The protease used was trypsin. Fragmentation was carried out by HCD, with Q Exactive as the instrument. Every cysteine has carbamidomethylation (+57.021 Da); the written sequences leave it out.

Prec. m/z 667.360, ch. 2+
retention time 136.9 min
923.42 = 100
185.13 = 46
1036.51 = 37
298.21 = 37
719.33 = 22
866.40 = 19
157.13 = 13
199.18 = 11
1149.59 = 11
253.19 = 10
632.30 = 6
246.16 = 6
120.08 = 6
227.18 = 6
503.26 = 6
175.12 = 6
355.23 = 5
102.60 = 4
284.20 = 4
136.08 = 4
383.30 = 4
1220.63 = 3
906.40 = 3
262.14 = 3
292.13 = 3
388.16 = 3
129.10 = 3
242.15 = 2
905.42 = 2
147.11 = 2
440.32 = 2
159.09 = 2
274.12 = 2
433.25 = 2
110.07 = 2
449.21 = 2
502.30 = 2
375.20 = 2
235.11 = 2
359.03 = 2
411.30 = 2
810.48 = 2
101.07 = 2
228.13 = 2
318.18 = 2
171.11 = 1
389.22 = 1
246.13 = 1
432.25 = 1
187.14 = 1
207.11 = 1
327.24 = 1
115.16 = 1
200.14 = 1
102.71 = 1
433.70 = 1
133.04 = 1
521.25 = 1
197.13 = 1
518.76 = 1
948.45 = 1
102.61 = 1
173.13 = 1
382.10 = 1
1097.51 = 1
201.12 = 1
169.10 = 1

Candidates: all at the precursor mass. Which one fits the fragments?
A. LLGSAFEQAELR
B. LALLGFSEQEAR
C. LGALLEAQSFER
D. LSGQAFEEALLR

Which one? B, LALLGFSEQEAR.

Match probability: 99%
Fragment assignments: 175.12 y1; 246.16 y2; 375.20 y3; 503.26 y4; 632.30 y5; 719.33 y6; 866.40 y7; 433.70 y7++; 923.42 y8; 1036.51 y9; 518.76 y9++; 1149.59 y10; 1220.63 y11; 185.13 b2; 298.21 b3; 411.30 b4; 905.42 y8-H2O; 906.40 y8-NH3; 157.13 a2; 383.30 a4; 171.11 LG internal; 199.18 LL-CO internal; 207.11 FS-CO internal; 227.18 LL internal; 235.11 FS internal; 274.12 GFS-H2O internal; 284.20 LLG internal; 292.13 GFS internal; 318.18 LGF internal; 355.23 ALLG internal; 101.07 immonium Q; 120.08 immonium F